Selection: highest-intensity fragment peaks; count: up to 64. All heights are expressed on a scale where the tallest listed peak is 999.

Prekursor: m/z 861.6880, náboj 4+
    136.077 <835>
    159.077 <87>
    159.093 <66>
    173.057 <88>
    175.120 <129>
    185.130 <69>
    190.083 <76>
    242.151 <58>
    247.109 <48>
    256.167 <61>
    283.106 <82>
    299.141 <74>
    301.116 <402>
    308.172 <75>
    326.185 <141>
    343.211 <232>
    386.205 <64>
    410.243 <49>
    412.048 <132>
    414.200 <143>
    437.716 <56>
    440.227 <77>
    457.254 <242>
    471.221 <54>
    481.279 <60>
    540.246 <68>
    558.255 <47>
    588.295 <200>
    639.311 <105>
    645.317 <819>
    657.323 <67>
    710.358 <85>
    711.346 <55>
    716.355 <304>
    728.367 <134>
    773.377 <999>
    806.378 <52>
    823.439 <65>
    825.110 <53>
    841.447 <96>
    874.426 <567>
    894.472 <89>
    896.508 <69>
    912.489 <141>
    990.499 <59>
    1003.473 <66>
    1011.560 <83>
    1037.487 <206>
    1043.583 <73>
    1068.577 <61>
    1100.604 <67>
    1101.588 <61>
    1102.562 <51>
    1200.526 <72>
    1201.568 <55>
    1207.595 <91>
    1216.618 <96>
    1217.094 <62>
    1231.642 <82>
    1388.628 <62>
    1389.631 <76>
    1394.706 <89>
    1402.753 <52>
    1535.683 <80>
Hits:
* N[+0.9840]GQLGSVALAVGFSLALGHLFGMYYTGAGMNPAR with an M+2 precursor (very likely, 90%)
Mods: deamidation on N1 | Calculated mass: 3440.7010 Da | Explained intensity: 82% | Bond coverage: 22 of 33 | Species: Homo sapiens | Order not fixed by the main ion series: N1-G2, F13-L20, G22-Y24, P32-A33
Labelled peaks: immonium Y 136.08; int. TG 159.08; b2 173.06; y1 175.12; int. AL 185.13; int. QL 242.15; int. ALA 256.17; b3-H2O 283.11; b3 301.12; int. LGH 308.17; y3-NH3 326.19; y3 343.21; a4 386.21; b4 414.20; y9 2+ 437.72; y4-NH3 440.23; y4 457.25; b5 471.22; b6-H2O 540.25; b6 558.26; y5 588.30; b7-H2O 639.31; y6 645.32; b7 657.32; b8-H2O 710.36; y7 716.36; b8 728.37; y8 773.38; b9-H2O 823.44; b9 841.45; y9 874.43; b10-H2O 894.47; b10 912.49; b11 1011.56; y10 1037.49; b12 1068.58; y23-NH3 2+ 1207.60; y13 1388.63; y13 isotope 1389.63; y14 1535.68

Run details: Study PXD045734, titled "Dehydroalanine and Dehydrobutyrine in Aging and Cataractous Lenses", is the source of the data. Sample from Homo sapiens. Sample details: material: lens fiber cells; extract: urea-insoluble fraction. For digestion, trypsin was used. Recorded with HCD fragmentation (instrument: Q Exactive).